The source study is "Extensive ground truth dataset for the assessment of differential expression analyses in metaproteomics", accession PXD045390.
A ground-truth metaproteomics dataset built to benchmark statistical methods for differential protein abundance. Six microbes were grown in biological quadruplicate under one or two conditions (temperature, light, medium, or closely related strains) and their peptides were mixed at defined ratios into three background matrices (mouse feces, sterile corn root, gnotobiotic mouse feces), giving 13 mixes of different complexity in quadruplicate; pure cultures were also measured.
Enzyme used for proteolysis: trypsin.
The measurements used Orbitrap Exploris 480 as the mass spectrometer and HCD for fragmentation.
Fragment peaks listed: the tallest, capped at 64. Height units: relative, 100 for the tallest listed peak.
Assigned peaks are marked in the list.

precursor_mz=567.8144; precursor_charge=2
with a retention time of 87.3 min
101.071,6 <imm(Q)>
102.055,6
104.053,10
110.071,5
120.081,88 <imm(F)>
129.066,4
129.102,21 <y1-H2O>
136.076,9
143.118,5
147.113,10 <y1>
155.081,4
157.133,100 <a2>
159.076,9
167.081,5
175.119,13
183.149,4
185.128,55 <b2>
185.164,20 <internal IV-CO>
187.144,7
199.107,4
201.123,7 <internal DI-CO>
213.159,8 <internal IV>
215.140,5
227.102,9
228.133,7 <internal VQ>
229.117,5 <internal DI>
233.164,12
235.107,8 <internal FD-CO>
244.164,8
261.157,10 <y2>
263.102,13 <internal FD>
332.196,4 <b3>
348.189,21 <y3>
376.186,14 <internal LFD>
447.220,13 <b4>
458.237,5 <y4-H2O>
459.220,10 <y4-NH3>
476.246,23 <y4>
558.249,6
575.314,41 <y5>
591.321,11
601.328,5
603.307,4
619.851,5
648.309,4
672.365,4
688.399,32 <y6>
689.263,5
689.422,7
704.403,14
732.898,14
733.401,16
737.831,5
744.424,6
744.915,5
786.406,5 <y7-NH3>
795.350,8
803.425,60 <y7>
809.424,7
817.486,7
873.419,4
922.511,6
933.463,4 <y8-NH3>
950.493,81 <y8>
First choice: ALFDIVQSNK (prob. 99%)
Modifications: none
Elemental formula: C51H83N13O16
Explained intensity: 72%
Stretches of unproven order: A1-L2
Apparently also in the isolation window: AGSDVQMIPEVANHLISSGGKR, 4+, precursor 567.30. Ions: b2 = 129.066, y1 = 175.119, b6 = 558.249, y6 = 591.321, y7 = 704.403, y8 = 817.486